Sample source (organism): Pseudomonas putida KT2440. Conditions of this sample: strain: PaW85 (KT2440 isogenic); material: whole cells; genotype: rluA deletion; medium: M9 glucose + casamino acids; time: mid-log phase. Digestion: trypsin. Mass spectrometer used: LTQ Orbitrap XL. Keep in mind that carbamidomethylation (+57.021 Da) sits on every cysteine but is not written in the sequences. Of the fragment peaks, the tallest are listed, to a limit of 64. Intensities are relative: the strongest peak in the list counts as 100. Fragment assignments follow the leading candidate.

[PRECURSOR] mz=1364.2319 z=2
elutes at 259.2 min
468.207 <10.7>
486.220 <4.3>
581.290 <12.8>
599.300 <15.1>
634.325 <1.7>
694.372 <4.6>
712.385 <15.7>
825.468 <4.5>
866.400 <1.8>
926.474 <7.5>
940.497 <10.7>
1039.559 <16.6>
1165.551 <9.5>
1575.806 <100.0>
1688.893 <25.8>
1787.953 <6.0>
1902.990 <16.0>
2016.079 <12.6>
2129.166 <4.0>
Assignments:
468.207 → b5-H2O
486.220 → b5
581.290 → b6-H2O
599.300 → b6
634.325 → y6
694.372 → b7-H2O
712.385 → b7
825.468 → b8
866.400 → y8
940.497 → b9
1039.559 → b10
1165.551 → y11
1575.806 → y15
1688.893 → y16
1787.953 → y17
1902.990 → y18
2016.079 → y19
2129.166 → y20
Match: EGGELLLLDVIPLSLGLETMGGLMEK
Chance of being right: 90%
Mods: none
Calculated mass: 2726.4486 Da
Precursor mass error: +0.2 ppm
Bonds covered: 10 of 25